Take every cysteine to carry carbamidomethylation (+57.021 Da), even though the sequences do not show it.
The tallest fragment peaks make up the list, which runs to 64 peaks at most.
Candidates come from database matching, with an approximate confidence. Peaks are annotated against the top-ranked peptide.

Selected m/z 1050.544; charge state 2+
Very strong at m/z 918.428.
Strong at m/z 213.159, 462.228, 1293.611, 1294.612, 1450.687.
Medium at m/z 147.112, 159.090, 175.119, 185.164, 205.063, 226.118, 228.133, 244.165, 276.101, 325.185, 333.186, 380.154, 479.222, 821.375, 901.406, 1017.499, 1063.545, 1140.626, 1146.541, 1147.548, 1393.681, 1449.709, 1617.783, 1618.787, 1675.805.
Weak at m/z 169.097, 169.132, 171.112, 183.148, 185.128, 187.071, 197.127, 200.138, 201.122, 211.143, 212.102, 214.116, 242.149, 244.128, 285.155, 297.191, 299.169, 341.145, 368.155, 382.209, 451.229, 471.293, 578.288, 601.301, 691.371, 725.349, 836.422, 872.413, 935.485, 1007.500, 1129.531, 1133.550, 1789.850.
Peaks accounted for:
169.10 → int PA
169.13 → int VP-CO
175.12 → y1+
185.16 → a2+
187.07 → int EG
197.13 → int VP
213.16 → b2+
214.12 → int VN
226.12 → int GPA
228.13 → int AGV
325.19 → int PAGV
333.19 → y3+
462.23 → y4+
691.37 → b8-NH3+
725.35 → y13++
821.38 → y7+
901.41 → y8-NH3+
918.43 → y8+
1017.50 → y9+
1146.54 → y10+
1147.55 → y10+ isotope
1293.61 → y11+
1294.61 → y11+ isotope
1449.71 → y13+
1617.78 → y15+
Likeliest peptide: IVVNGPAGVFEVPPFDEGTR
How sure: 0.99
Intensity explained: 60% | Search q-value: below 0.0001 | Observed mass: 2099.073 Da

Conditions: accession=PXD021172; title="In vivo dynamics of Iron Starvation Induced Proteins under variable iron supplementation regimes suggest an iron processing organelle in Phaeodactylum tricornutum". The sample was obtained from Phaeodactylum tricornutum. The study follows the in vivo localisation of fluorescently tagged iron starvation induced proteins in the diatom Phaeodactylum tricornutum under different iron sources and iron status. A global proteomic analysis compared iron-deficient cells with iron-deficient cells exposed to the siderophore-analogue gallium-desferrichrome (Ga(III)-DFCH) to identify cellular responses to siderophores. Conditions of this sample: material: cells. Proteins were digested with trypsin. The measurements were made on Q Exactive Plus.